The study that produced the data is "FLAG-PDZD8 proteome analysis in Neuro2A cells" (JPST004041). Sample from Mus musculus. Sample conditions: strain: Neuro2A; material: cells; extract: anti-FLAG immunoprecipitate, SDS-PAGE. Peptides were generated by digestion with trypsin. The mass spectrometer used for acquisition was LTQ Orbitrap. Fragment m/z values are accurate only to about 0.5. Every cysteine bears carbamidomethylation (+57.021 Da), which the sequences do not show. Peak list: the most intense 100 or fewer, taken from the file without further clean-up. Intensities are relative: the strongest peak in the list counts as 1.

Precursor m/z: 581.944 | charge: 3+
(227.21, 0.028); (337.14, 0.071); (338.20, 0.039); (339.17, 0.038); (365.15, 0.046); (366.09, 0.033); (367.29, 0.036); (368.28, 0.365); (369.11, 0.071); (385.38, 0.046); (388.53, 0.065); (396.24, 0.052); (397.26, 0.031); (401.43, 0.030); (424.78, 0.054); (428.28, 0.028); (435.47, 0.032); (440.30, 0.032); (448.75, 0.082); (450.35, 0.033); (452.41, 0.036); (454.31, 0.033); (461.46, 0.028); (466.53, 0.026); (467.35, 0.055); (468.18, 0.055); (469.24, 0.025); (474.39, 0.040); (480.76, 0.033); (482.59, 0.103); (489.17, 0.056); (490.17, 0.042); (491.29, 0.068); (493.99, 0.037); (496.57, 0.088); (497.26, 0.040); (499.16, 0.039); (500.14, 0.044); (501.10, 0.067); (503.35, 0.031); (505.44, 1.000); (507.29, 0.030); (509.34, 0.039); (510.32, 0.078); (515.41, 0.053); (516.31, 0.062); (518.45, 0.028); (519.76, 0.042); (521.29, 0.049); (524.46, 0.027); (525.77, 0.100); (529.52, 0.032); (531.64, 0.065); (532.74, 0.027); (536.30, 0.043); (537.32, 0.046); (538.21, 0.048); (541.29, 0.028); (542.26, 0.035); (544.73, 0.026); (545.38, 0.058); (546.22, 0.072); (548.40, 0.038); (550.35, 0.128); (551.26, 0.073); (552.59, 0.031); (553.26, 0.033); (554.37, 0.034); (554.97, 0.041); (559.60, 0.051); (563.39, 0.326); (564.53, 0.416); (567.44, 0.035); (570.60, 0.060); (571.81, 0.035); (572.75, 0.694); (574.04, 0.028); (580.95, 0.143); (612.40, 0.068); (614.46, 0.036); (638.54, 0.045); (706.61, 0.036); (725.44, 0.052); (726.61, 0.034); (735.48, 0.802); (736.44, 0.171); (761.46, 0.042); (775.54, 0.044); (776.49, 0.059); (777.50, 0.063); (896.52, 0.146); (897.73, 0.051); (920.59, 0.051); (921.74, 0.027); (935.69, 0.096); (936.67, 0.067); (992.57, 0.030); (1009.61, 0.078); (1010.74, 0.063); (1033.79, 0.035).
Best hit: YTQQGFGNLPICM[Oxidation]AK
Est. probability: 0.90
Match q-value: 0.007
Source protein: Monofunctional C1-tetrahydrofolate synthase, mitochondrial (Mthfd1l, Q3V3R1)
Residues: 894-908
Taxon: Mus musculus
Neutral mass: 1742.810 Da
Order not fixed by the main ion series: Y1-Q4, G5-F6, G7-N8, P10-K15
Interpreted peaks: 368.28 (y6++) | 448.75 (b8++) | 496.57 (b9-H2O++) | 505.44 (b9++) | 521.29 (b4) | 550.35 (a5) | 725.44 (b6) | 735.48 (y6) | 736.44 (y6 iso1) | 896.52 (b8) | 1009.61 (b9) | 1010.74 (b9 iso1)